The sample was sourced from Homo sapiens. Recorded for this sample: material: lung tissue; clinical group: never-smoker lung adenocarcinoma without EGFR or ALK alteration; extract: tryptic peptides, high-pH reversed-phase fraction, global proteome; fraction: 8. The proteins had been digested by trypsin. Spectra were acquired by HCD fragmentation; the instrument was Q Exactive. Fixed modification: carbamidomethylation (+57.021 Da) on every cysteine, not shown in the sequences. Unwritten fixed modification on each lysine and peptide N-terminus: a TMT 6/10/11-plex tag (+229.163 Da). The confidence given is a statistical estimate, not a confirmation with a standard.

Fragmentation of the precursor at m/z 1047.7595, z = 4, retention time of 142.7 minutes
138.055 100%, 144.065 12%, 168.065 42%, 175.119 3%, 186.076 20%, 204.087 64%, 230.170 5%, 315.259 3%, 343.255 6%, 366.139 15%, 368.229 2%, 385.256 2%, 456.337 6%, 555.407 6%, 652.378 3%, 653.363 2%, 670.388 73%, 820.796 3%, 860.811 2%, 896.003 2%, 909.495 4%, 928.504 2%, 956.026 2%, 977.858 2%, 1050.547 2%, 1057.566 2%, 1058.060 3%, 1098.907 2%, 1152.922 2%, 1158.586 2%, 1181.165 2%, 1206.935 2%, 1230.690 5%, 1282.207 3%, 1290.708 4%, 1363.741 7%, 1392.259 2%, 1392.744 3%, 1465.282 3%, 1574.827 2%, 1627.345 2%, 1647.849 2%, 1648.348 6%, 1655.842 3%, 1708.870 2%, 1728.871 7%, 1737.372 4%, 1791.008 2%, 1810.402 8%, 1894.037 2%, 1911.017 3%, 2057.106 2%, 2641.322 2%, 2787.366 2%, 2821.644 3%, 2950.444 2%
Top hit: IIVPLNNREN[Glycan:HexNAc5Hex4Fuc1]ISDPTSPLR at M+1, probability 90%
Intensity explained: 82%
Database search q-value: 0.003
Residues the ladder does not order: P4-D13, P14-S16, P17-L18
Fragment annotation:
  175.119 y1+
  385.256 y3+
  670.388 y6+
  343.255 b1+
  456.337 b2+
  555.407 b3+
  368.229 y3-NH3+
  652.378 y6-H2O+
  653.363 y6-NH3+
  1708.870 y15-NH3+
  315.259 a1+
  138.055 HexNAc fragment oxonium
  144.065 HexNAc fragment oxonium
  168.065 HexNAc-2H2O oxonium
  186.076 HexNAc-H2O oxonium
  204.087 HexNAc oxonium
  366.139 HexHexNAc oxonium
  860.811 Y1+++
  909.495 Y1+Fuc+++
  928.504 Y2+++
  1290.708 Y1++
  1363.741 Y1+Fuc++
  1392.259 Y2++
  1465.282 Y2+Fuc++
  230.170 cleaved tag